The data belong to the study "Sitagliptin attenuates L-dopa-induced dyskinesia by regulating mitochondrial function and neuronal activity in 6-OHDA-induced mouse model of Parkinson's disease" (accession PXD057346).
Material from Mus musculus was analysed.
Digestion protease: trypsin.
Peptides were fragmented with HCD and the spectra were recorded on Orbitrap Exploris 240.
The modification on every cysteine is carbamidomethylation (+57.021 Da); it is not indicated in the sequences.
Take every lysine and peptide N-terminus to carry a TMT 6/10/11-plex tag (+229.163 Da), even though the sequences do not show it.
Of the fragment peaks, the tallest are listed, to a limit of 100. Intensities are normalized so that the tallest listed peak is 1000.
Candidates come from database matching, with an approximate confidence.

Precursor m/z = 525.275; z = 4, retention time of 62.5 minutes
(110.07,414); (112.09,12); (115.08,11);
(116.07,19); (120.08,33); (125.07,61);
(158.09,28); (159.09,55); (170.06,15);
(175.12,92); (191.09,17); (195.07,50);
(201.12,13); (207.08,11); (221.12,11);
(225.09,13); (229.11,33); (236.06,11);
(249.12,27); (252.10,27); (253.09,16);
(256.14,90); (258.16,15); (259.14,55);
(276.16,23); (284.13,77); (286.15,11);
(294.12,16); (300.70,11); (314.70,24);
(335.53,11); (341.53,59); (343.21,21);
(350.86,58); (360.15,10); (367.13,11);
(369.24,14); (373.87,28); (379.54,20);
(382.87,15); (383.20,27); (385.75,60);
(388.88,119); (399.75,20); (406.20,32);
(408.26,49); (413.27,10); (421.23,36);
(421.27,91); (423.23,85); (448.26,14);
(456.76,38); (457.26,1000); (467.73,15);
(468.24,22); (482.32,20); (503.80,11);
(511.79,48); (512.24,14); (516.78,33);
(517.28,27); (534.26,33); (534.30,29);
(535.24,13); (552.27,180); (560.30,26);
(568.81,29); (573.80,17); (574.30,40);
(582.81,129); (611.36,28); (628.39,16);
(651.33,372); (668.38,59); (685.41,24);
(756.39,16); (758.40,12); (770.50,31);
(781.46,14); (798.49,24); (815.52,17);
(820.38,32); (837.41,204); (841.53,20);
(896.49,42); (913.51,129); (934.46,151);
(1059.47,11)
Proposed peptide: RLEGIDHNPWVEFTR (0.99)
PTMs: only the fixed ones | Calculated monoisotopic mass: 2097.0959 Da | Matched intensity: 83% | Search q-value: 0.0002 | Protein match: Kynurenine--oxoglutarate transaminase 1 (Kyat1, Q8BTY1) | Position in protein: 9-23 | Organism: Mus musculus | Precursor neutral mass: 2097.071 Da | Stretches of unproven order: R1-E3
Ion assignments: y1 = 175.12, y2 = 276.16, y3 = 423.23, y4 = 552.27, y5 = 651.33, y6 = 837.41, y7 = 934.46, y7 2+ = 467.73, b3 = 628.39, b3 2+ = 314.70, b4 = 685.41, b4 2+ = 343.21, b5 = 798.49, b5 2+ = 399.75, b6 = 913.51, b6 2+ = 457.26, b7 3+ = 350.86, b8 2+ = 582.81, b8 3+ = 388.88, b9 3+ = 421.23, y1-NH3 = 158.09, y2-NH3 = 259.14, y3-NH3 = 406.20, y4-H2O = 534.26, y4-NH3 = 535.24, y6-NH3 = 820.38, b2-NH3 = 482.32, b3-NH3 = 611.36, b4-NH3 = 668.38, b5-NH3 = 781.46, b6-NH3 = 896.49, b6-H2O 2+ = 448.26, b7-H2O 2+ = 516.78, b7-NH3 2+ = 517.28, b8-H2O 2+ = 573.80, b8-NH3 2+ = 574.30, a5 = 770.50, internal-ID-CO = 201.12, internal-FT-CO = 221.12, internal-DH-CO = 225.09, internal-ID = 229.11, internal-FT = 249.12, internal-HN = 252.10, internal-DH = 253.09, internal-PW-CO = 256.14, internal-WV-CO = 258.16, internal-PW = 284.13, internal-WV = 286.15, internal-DHN = 367.13, internal-PWV = 383.20, internal-PWVE = 512.24, H immonium = 110.07, R-NH3 immonium = 112.09, F immonium = 120.08, W immonium = 159.09